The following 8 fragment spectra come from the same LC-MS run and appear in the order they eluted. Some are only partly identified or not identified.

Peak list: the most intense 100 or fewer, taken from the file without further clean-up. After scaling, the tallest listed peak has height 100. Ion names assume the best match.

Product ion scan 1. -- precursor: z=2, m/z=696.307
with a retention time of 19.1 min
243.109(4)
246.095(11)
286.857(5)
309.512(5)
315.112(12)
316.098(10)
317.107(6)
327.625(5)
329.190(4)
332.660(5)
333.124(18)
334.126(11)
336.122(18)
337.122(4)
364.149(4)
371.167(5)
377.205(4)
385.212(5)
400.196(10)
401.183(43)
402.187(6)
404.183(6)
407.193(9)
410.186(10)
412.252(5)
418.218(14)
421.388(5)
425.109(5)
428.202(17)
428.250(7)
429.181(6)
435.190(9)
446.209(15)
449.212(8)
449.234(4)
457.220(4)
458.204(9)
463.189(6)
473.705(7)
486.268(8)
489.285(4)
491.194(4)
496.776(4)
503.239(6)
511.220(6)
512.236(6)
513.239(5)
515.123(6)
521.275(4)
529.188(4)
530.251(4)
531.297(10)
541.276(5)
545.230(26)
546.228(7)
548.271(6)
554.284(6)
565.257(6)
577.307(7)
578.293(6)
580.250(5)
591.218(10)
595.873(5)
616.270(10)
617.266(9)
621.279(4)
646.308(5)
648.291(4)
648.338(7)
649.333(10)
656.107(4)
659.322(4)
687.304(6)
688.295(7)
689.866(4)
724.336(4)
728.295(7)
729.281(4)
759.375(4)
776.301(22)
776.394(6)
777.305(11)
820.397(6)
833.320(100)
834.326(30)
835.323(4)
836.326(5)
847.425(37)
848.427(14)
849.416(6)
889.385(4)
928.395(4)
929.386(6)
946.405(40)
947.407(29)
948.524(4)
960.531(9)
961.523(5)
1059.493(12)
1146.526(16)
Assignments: 243.11 y(2), 371.17 y(3), 458.20 y(4), 545.23 y(5), 616.27 y(6), 776.30 y(7), 833.32 y(8), 946.41 y(9), 473.71 y(9)++, 1059.49 y(10), 530.25 y(10)++, 1146.53 y(11), 246.10 b(2), 333.12 b(3), 446.21 b(4), 928.40 y(9)-H2O, 929.39 y(9)-NH3, 565.26 y(11)-NH3++, 315.11 b(3)-H2O, 316.10 b(3)-NH3, 428.20 b(4)-H2O, 429.18 b(4)-NH3, 541.28 b(5)-H2O, 687.30 prec-H2O++, 428.25 internal NSLL, 546.23 y(5) 13C, 777.31 y(7) 13C, 834.33 y(8) 13C, 835.32 y(8) 13C2, 947.41 y(9) 13C
Peptide matches:
* MNSLLGC[Carbamidomethyl]ASSQHS | 0.75
* other | 0.25

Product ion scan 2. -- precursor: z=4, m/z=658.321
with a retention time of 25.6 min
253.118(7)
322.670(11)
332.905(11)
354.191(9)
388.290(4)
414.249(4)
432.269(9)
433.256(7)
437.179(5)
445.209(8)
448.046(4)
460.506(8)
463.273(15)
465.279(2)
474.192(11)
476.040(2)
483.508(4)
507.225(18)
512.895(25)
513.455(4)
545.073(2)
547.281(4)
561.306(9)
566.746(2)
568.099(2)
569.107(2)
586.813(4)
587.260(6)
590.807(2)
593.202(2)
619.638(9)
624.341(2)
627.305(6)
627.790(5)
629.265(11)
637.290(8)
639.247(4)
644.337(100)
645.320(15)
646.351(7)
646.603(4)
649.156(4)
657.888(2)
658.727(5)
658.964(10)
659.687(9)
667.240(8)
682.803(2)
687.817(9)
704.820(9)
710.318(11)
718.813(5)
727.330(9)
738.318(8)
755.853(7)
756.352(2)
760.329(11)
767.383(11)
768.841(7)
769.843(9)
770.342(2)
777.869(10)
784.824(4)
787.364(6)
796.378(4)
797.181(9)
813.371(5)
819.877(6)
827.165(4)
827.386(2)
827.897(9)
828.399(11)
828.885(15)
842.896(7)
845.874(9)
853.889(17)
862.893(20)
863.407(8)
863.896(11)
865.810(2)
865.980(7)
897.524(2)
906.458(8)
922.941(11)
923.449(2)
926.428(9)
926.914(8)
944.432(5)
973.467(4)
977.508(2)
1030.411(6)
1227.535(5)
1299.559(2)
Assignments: none
Peptide matches: unassigned

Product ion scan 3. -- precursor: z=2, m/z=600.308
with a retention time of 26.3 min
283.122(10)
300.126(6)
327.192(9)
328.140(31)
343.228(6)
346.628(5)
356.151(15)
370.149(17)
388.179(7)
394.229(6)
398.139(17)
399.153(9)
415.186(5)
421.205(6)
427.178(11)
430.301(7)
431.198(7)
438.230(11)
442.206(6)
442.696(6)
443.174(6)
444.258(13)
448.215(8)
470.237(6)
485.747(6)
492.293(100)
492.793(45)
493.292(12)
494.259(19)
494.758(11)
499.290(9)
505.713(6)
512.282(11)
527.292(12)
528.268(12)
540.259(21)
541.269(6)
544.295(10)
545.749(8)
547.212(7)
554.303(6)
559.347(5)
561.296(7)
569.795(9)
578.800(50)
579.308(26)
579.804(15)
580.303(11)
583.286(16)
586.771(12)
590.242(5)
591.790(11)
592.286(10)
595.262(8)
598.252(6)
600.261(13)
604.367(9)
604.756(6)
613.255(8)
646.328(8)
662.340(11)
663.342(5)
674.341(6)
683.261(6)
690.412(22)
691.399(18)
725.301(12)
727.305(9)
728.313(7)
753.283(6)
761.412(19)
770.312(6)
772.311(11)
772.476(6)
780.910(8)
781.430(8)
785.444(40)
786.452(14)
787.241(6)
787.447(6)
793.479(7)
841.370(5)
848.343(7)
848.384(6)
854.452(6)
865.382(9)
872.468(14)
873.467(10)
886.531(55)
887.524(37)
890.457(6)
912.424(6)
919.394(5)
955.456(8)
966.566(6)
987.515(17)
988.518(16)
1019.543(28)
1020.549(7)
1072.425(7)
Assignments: 430.30 y(4), 559.35 y(5), 785.44 y(7), 872.47 y(8), 1019.54 y(9), 328.14 b(2), 770.31 b(6), 442.21 b(7)++, 854.45 y(8)-H2O, 865.38 b(7)-H2O, 591.79 prec-NH3++, 592.29 prec-NH3++ 13C, 786.45 y(7) 13C, 873.47 y(8) 13C, 1020.55 y(9) 13C
Peptide matches:
* [Carbamyl]-HFSPEEIAVK | 0.85
* other | 0.15
Matched intensity: 16%; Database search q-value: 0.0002; Order not fixed by the main ion series: P4-E5, A8-K10

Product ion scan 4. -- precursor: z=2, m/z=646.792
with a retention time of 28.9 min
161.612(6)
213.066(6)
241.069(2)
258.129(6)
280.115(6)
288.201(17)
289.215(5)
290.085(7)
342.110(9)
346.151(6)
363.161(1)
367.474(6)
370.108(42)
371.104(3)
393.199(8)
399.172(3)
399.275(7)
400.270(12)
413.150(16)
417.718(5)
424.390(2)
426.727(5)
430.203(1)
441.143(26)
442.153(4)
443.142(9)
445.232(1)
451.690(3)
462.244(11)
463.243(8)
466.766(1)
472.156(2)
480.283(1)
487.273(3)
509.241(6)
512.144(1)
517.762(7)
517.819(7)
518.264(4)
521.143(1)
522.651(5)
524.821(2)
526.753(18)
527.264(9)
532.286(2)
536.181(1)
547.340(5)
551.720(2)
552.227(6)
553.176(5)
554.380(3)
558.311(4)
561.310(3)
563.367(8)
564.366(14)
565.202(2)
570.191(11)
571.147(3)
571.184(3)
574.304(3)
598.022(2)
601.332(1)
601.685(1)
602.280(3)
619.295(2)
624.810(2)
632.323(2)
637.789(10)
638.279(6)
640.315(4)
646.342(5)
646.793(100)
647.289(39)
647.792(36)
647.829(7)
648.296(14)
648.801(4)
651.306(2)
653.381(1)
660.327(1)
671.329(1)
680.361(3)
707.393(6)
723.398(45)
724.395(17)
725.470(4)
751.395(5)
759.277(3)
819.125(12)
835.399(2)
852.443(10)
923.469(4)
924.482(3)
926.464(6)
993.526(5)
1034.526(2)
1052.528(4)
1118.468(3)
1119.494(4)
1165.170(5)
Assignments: 288.20 y(2), 563.37 y(4), 723.40 y(5), 852.44 y(6), 426.73 y(6)++, 923.47 y(7), 462.24 y(7)++, 1052.53 y(8), 241.07 b(2), 370.11 b(3), 441.14 b(4), 570.19 b(5), 1118.47 b(9), 399.28 y(3)-NH3, 835.40 y(6)-NH3, 417.72 y(6)-H2O++, 1034.53 y(8)-H2O, 517.76 y(8)-H2O++, 213.07 a(2), 342.11 a(3), 413.15 a(4), 637.79 prec-H2O++, 638.28 prec-NH3++, 646.79 prec++, 518.26 y(8)-H2O++ 13C, 724.40 y(5) 13C
Peptide matches:
* C[Pyro-carbamidomethyl]PEAEC[Carbamidomethyl]FKLR | 0.75
* other | 0.25

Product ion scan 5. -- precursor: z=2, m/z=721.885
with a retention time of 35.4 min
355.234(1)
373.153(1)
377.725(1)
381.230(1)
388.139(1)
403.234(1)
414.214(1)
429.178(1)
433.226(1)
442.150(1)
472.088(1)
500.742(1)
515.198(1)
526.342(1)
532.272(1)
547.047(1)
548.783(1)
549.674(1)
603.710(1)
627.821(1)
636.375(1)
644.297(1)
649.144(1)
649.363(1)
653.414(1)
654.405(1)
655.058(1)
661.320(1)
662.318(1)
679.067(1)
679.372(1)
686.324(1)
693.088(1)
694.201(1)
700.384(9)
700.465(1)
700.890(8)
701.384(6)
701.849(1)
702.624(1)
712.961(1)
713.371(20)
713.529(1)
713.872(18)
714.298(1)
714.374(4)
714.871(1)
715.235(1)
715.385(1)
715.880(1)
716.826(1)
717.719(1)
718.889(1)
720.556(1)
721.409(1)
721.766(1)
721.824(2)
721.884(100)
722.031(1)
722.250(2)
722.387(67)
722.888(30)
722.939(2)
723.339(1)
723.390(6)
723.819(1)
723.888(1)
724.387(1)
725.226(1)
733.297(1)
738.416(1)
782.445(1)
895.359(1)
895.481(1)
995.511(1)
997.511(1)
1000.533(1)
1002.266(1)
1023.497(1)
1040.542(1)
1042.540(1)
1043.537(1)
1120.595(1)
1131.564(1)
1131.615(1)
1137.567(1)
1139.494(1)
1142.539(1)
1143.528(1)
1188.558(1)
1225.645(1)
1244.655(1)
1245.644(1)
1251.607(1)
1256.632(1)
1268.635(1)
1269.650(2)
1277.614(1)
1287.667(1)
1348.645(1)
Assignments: 403.23 y(3), 532.27 y(4), 661.32 y(5), 653.41 b(5), 782.45 b(6), 1040.54 b(8), 1268.64 b(10), 644.30 y(5)-NH3, 1225.65 y(10)-H2O, 636.38 b(5)-NH3, 1023.50 b(8)-NH3, 1251.61 b(10)-NH3, 713.37 prec-NH3++, 721.88 prec++, 355.23 internal IQL, 388.14 internal EEE, 662.32 y(5) 13C, 713.87 prec-NH3++ 13C, 714.37 prec-NH3++ 13C2, 714.87 prec-NH3++ 13C3, 722.39 prec++ 13C, 722.89 prec++ 13C2, 723.39 prec++ 13C3, 1269.65 b(10) 13C
Peptide matches:
* [Carbamyl]-RIQLVEEELDR | 0.75
* other | 0.25

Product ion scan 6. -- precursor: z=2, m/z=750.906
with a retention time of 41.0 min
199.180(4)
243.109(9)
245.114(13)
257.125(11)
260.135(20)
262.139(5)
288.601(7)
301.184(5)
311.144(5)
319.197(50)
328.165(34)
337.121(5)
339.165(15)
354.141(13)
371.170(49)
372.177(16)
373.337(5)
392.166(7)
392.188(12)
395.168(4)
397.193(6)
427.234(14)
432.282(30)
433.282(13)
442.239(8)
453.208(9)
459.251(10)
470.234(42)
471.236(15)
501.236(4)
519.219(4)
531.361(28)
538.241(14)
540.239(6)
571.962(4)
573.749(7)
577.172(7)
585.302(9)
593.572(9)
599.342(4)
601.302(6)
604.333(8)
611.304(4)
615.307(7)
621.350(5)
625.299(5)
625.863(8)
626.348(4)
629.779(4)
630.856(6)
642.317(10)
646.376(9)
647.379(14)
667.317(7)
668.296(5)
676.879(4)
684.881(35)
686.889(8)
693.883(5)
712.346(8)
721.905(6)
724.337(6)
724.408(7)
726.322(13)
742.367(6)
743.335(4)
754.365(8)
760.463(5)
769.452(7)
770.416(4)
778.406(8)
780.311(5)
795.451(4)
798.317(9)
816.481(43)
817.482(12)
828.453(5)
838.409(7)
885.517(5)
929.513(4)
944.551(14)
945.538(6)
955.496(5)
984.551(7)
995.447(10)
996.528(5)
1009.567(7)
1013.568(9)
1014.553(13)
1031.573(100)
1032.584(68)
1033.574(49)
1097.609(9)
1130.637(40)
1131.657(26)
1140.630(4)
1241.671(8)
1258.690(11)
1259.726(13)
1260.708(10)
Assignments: 319.20 y(3), 432.28 y(4), 646.38 y(6), 816.48 y(8), 944.55 y(9), 1031.57 y(10), 1130.64 y(11), 1258.69 y(12), 693.88 y(13)++, 243.11 b(2), 371.17 b(3), 470.23 b(4), 301.18 y(3)-H2O, 1013.57 y(10)-H2O, 1014.55 y(10)-NH3, 1241.67 y(12)-NH3, 684.88 y(13)-H2O++, 354.14 b(3)-NH3, 453.21 b(4)-NH3, 540.24 b(5)-NH3, 667.32 b(6)-H2O, 668.30 b(6)-NH3, 724.34 b(7)-H2O, 838.41 b(8)-NH3, 442.24 a(4), 257.13 internal QQ, 433.28 y(4) 13C, 471.24 b(4) 13C, 817.48 y(8) 13C, 1032.58 y(10) 13C
Peptide matches:
* [Carbamyl]-AQQVSQGLDVLTAK | 0.85
* other | 0.15
Matched intensity: 51%; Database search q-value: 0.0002; Order not fixed by the main ion series: G7-L8, D9-V10, T12-K14

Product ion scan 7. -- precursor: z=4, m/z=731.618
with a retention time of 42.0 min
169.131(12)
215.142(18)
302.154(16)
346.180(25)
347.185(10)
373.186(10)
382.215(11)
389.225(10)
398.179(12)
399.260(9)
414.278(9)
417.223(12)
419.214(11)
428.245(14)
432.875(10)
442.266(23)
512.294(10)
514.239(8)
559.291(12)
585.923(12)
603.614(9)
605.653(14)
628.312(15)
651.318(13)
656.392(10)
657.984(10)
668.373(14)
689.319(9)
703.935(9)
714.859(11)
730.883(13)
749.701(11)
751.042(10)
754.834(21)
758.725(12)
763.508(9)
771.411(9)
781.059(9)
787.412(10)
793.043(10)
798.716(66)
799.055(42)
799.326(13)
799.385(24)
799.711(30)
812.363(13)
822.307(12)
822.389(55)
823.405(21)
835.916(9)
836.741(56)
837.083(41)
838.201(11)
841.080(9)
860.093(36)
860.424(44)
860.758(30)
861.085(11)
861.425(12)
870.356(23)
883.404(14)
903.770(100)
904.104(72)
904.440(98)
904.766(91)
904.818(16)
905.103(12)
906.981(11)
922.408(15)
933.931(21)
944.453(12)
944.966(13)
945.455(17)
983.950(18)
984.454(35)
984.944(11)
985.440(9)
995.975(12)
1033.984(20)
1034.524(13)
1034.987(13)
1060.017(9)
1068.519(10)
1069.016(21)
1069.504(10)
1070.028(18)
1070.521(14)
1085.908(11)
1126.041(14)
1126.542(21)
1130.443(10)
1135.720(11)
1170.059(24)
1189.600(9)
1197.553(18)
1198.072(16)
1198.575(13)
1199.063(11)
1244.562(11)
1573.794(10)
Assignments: 822.39 y(6), 983.95 y(16)++, 689.32 y(17)+++, 1069.02 y(18)++, 1197.55 y(21)++, 798.72 y(21)+++, 860.09 y(23)+++, 903.77 y(24)+++, 215.14 b(2), 346.18 b(3), 417.22 b(4), 1060.02 y(18)-H2O++, 512.29 b(5)-H2O, 389.23 a(4), 347.19 b(3) 13C, 799.06 y(21)+++ 13C, 799.39 y(21)+++ 13C2, 860.42 y(23)+++ 13C, 860.76 y(23)+++ 13C2, 904.10 y(24)+++ 13C, 904.44 y(24)+++ 13C2, 984.45 y(16)++ 13C
Peptide matches:
* TLMALGSLAVTKN[Deamidated]DGHYRGDPNWFMK | 0.15
* TLMALGSLAVTKNDGHYRGDPN[Deamidated]WFMK | 0.05
* TLMALGSLAVTKNDGHYRGDPNWFMK isolated at M+1 | 0.05
* other | 0.75

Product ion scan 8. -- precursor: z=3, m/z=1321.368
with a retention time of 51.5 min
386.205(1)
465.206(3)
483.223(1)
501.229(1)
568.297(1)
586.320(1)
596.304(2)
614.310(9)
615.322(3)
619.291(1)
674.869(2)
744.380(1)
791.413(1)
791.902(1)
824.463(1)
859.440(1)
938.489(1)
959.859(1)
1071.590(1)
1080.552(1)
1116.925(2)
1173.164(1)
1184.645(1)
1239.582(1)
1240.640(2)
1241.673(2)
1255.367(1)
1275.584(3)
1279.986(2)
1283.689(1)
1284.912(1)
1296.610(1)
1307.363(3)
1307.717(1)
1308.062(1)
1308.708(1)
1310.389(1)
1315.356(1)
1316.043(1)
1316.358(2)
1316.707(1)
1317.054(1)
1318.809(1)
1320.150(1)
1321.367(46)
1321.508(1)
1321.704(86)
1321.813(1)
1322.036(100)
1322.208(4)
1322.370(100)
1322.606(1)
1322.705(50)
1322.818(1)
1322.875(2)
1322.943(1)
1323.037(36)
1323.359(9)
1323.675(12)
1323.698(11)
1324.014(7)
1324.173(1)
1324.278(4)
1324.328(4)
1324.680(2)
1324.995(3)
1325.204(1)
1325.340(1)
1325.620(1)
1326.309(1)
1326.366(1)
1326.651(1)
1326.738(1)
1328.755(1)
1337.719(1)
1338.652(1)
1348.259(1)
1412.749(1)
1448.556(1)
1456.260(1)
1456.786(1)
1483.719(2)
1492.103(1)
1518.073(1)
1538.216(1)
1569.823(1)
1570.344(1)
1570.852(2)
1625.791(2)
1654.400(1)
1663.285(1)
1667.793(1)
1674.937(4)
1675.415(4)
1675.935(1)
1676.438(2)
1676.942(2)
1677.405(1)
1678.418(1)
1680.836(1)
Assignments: none
Peptide matches: none found

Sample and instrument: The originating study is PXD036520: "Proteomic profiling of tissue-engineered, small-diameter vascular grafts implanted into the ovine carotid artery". Sampled organism(s): Ovis aries. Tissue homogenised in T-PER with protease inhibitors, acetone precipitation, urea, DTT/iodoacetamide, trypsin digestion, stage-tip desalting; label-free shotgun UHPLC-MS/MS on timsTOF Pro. Peptides were generated by digestion with trypsin. Source instrument: timsTOF Pro.